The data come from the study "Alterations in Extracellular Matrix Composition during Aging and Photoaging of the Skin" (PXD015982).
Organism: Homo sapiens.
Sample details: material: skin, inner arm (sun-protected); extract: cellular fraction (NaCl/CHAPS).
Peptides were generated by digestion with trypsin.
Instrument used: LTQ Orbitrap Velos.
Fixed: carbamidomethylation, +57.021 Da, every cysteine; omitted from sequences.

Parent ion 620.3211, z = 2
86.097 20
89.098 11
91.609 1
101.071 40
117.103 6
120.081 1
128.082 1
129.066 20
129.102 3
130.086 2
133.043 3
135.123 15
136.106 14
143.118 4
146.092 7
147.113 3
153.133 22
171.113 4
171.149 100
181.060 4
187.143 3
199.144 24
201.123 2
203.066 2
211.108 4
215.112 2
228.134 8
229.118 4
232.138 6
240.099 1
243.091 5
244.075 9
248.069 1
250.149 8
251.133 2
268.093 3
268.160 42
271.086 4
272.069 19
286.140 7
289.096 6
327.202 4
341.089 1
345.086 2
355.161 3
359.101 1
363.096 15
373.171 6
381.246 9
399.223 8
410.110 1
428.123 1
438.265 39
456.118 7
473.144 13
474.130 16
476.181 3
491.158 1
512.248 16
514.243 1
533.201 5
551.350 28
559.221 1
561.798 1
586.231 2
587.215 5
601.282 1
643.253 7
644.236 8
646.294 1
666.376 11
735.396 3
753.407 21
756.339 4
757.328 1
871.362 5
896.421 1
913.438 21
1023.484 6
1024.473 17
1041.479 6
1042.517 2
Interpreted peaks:
86.097 immonium L/I
101.071 immonium Q
133.043 immonium C(cam)
135.123 y1-18
136.106 y1-17
143.118 int LG-28
153.133 y1
171.113 int LG
171.149 a2
199.144 b2
201.123 int DL-28
203.066 int SD
228.134 int VQ
229.118 int DL
248.069 int CS
250.149 y2-18
251.133 y2-17
268.160 y2
286.140 int DLG
289.096 int QC
327.202 b3
345.086 int CSD-18
363.096 int CSD
373.171 int SDLG
381.246 y3
399.223 int DLGL
438.265 y4
476.181 int CSDL
491.158 int QCSD
512.248 y9-18^2+
551.350 y5
666.376 y6
735.396 y7-18
753.407 y7
913.438 y8
1023.484 y9-18
1024.473 y9-17
Putative IDs: {"VVQCSDLGLDK[Label:13C(6)]": 0.99}
Molecular formula: C45[13C]6H88N14O19S; Monoisotopic mass: 1238.6272 Da; Bond coverage: 9 of 10; Protein: Decorin (DCN, P07585); Protein positions: 64-74; Protein's organism: Homo sapiens; Residues whose order the peaks leave open: none